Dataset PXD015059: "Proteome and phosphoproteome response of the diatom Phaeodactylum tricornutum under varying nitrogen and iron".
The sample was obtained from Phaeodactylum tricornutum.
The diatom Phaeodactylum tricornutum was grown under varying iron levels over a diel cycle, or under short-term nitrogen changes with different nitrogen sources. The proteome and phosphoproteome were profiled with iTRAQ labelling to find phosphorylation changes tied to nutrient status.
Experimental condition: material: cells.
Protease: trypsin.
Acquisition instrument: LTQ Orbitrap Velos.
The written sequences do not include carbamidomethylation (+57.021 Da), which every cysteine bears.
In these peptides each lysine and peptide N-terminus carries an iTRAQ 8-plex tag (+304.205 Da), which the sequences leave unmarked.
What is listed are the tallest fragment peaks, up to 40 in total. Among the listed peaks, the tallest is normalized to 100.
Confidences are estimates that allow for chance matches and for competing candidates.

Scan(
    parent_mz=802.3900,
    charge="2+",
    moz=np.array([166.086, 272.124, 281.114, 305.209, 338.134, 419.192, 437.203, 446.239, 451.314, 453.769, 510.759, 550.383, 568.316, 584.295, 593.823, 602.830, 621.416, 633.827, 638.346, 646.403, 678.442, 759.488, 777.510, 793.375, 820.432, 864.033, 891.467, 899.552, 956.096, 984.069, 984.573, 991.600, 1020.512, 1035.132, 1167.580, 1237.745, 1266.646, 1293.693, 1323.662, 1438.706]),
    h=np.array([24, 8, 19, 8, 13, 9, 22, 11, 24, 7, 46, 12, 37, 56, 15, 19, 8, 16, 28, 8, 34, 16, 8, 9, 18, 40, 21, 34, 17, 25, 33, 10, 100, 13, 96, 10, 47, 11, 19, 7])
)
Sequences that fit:
- DLTGEAEFVGDF | 0.99
PTMs: only the fixed ones
Molecular formula: C65[13C]7H106N15[15N]O25
Explained intensity: 43%
Bond coverage: 7 of 11
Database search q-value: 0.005
Observed mass: 1602.765 Da
Order not shown by the fragments: D1-E5
Peaks accounted for: y1+ = 166.086, int(VGD) = 272.124, y2+ = 281.114, cleaved tag = 305.209, y3+ = 338.134, y4-H2O+ = 419.192, y4+ = 437.203, b5+ = 820.432, b6+ = 891.467, b7+ = 1020.512, b8+ = 1167.580, b9+ = 1266.646, b10+ = 1323.662, b11+ = 1438.706